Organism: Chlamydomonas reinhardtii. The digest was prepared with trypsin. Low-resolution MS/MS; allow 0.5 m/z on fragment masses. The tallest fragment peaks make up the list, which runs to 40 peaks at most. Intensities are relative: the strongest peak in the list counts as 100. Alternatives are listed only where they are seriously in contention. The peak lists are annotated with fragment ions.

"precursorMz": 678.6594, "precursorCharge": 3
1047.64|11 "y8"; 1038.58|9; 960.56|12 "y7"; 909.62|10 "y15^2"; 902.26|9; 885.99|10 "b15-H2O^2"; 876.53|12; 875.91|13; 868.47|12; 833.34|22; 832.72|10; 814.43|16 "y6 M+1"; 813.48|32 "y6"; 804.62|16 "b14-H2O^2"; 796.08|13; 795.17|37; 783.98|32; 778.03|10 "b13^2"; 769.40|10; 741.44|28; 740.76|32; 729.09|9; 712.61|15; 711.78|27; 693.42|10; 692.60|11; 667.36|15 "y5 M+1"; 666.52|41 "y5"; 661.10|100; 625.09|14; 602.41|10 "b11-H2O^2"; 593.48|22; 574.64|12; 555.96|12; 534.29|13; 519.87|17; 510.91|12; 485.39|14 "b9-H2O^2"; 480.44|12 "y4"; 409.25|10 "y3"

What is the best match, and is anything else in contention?
ESMGRPEVTSFFWAYVK
Confidence: almost certain
Competing matches: none

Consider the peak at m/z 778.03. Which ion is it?
The identity of the m/z 778.03 peak is b13^2: the first 13 residues (ESMGRPEVTSFFW), charge 2+.

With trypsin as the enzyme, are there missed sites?
Count: 0.